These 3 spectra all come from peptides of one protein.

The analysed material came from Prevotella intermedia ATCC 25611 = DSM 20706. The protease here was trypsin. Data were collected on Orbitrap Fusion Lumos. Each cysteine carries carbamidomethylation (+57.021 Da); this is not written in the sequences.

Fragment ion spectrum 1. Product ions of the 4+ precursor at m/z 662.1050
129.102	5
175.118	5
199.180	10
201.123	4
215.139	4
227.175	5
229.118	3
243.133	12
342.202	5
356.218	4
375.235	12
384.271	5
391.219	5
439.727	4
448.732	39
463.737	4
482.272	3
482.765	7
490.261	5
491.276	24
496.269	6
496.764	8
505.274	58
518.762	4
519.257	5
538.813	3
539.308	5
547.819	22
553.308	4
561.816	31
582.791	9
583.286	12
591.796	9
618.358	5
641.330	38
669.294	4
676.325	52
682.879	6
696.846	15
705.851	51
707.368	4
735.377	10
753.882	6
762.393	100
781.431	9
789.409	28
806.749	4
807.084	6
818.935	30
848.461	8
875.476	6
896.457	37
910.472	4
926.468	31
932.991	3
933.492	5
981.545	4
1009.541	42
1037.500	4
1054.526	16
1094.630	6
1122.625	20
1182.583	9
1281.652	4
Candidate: VKRPNGEDLIIEVQQHIGEDTVR - 99%
Peak assignments: y(1) (175.118) | internal LI-CO (199.180) | internal TV (201.123) | internal IE-CO (215.139) | internal LI (227.175) | internal DL (229.118) | internal IE (243.133) | internal DLI (342.202) | internal IIE (356.218) | y(3) (375.235) | b(3) (384.271) | b(7)++ (391.219) | b(8)-H2O++ (439.727) | b(8)++ (448.732) | y(8)++ (463.737) | y(4) (490.261) | b(9)-H2O++ (496.269) | b(9)-NH3++ (496.764) | b(9)++ (505.274) | y(9)-H2O++ (518.762) | y(9)-NH3++ (519.257) | b(10)-NH3++ (553.308) | b(10)++ (561.816) | y(10)-H2O++ (582.791) | y(10)-NH3++ (583.286) | y(10)++ (591.796) | b(11)++ (618.358) | y(11)++ (641.330) | y(6) (676.325) | b(12)++ (682.879) | y(12)-H2O++ (696.846) | y(12)++ (705.851) | y(13)-NH3++ (753.882) | y(13)++ (762.393) | b(7) (781.431) | y(7) (789.409) | y(21)+++ (806.749) | y(21)+++ M+1 (807.084) | y(14)++ (818.935) | y(15)++ (875.476) | b(8) (896.457) | y(8) (926.468) | y(16)++ (932.991) | y(16)++ M+1 (933.492) | a(9) (981.545) | b(9) (1009.541) | y(9)-NH3 (1037.500) | y(9) (1054.526) | a(10) (1094.630) | b(10) (1122.625) | y(10) (1182.583) | y(11) (1281.652)

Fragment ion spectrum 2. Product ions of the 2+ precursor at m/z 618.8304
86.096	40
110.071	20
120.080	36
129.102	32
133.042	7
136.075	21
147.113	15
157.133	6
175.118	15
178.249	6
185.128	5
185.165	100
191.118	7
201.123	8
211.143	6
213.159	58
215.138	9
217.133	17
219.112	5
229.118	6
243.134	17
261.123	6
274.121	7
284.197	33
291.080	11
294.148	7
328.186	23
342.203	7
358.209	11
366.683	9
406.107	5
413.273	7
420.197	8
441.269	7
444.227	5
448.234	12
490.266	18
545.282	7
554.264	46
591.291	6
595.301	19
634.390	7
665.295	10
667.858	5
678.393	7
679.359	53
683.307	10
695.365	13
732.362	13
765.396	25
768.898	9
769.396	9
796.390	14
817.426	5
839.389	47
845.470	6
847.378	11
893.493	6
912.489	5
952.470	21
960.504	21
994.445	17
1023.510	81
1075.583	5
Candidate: VIDLLEPYM[+15.9949]K - 99%
Peak assignments: imm L/I (86.096) | y(1)-H2O (129.102) | imm Y (136.075) | y(1) (147.113) | a(2) (185.165) | b(2) (213.159) | y(2) (294.148) | b(3) (328.186) | internal IDL (342.203) | a(4) (413.273) | b(4) (441.269) | y(4)-CH4SO (490.266) | y(4) (554.264) | y(5)-H2O (665.295) | y(5) (683.307) | y(6) (796.390) | y(7)-CH4SO (845.470) | y(8)-CH4SO (960.504)
Another precursor seems to contribute: VIALCPIMYR, 2+, precursor 618.33. Ions: y(1) (175.118) | b(3) (284.197) | y(5) (679.359) | y(6) (839.389) | y(7) (952.470) | y(8) (1023.510)

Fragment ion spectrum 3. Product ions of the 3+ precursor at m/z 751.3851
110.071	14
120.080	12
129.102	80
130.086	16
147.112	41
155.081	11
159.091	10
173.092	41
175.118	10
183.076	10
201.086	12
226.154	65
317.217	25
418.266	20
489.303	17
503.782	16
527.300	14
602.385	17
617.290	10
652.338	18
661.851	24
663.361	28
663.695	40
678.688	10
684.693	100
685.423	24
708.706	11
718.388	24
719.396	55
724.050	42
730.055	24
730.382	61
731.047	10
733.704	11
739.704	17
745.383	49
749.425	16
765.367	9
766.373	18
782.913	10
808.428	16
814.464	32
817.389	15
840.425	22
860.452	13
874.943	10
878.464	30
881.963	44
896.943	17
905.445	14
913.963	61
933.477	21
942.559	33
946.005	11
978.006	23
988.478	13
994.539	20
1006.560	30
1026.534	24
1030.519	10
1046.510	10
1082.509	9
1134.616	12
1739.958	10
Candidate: EAPKFDELSTQKEM[+15.9949]LATGIK - 99%
Peak assignments: imm F (120.080) | y(1)-H2O (129.102) | y(1)-NH3 (130.086) | y(1) (147.112) | a(2) (173.092) | b(2)-H2O (183.076) | b(2) (201.086) | y(3) (317.217) | y(4) (418.266) | y(5) (489.303) | y(9)++ (503.782) | y(6) (602.385) | internal PKFDE (617.290) | y(17)+++ (652.338) | y(12)++ (661.851) | y(18)+++ (684.693) | y(7)-CH4SO (685.423) | y(13)++ (718.388) | p-CH4SO+++ (730.055) | p-H2O+++ (745.383) | y(7) (749.425) | y(14)++ (782.913) | y(15)-CH4SO++ (808.428) | y(8)-CH4SO (814.464) | y(15)++ (840.425) | y(8)-H2O (860.452) | y(8) (878.464) | y(16)-CH4SO++ (881.963) | y(16)-NH3++ (905.445) | y(16)++ (913.963) | y(9)-CH4SO (942.559) | y(17)-CH4SO++ (946.005) | y(17)++ (978.006) | y(18)-CH4SO++ (994.539) | y(9) (1006.560) | y(18)++ (1026.534) | y(10) (1134.616)

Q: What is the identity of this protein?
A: ATP synthase subunit beta (atpD, A0A0H5B424).

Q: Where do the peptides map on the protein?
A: VKRPNGEDLIIEVQQHIGEDTVR (40-62), EAPKFDELSTQKEMLATGIK (122-141), VIDLLEPYMK (142-151).

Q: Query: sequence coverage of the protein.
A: 53 out of 508 residues (10%).